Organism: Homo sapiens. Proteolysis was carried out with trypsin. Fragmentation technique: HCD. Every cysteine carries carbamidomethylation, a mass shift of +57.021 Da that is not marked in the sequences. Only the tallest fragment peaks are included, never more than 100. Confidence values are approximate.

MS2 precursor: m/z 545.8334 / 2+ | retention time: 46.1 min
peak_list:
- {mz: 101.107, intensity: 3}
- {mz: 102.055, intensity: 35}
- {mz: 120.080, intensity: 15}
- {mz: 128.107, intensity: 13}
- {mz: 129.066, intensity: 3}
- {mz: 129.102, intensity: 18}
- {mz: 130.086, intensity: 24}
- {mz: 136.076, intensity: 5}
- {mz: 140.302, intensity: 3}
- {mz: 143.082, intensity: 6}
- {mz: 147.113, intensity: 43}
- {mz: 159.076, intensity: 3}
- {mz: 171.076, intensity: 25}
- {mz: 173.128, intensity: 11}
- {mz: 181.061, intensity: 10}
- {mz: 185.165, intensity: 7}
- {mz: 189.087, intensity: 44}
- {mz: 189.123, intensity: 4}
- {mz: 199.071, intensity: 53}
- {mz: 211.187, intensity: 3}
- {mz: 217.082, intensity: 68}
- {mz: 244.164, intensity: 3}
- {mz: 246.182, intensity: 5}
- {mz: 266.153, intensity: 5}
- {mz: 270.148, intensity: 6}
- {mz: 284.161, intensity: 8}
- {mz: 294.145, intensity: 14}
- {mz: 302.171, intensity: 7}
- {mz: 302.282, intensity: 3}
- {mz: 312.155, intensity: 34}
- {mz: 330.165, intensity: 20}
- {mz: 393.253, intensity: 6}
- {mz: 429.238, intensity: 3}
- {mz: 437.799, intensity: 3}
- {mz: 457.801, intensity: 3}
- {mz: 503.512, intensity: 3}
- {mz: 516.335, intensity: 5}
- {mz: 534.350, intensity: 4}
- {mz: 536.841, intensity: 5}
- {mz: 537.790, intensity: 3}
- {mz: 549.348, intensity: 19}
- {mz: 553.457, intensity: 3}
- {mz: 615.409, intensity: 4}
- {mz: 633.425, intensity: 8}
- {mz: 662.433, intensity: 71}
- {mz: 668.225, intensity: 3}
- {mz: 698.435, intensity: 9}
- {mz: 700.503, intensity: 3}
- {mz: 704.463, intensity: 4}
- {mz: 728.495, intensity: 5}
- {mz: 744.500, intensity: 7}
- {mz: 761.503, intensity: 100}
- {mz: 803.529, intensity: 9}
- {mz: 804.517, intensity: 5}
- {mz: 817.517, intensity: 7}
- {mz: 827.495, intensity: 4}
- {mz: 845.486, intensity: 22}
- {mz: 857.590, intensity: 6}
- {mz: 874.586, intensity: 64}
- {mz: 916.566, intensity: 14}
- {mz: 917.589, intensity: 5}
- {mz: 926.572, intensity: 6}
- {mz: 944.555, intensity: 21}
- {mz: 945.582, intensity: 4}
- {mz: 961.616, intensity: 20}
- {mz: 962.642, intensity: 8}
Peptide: (+42.01)-SSLVLRFVK
Assignment confidence: high
Elemental formula: C51H87N13O13; Calculated monoisotopic mass: 1089.6546 Da; Mass error: -2.2 ppm; Share of listed intensity explained: 74%; Bonds covered: 8 of 8; Measured neutral mass: 1089.652 Da
What each peak is: 147.113 = y1, 246.182 = y2, 393.253 = y3, 549.348 = y4, 662.433 = y5, 761.503 = y6, 874.586 = y7, 437.799 = y7++, 961.616 = y8, 217.082 = b2, 330.165 = b3, 429.238 = b4, 845.486 = b7, 944.555 = b8, 129.102 = y1-H2O, 130.086 = y1-NH3, 199.071 = b2-H2O, 312.155 = b3-H2O, 102.055 = a1, 189.087 = a2, 302.171 = a3, 916.566 = a8, 101.107 = K immonium, 120.080 = F immonium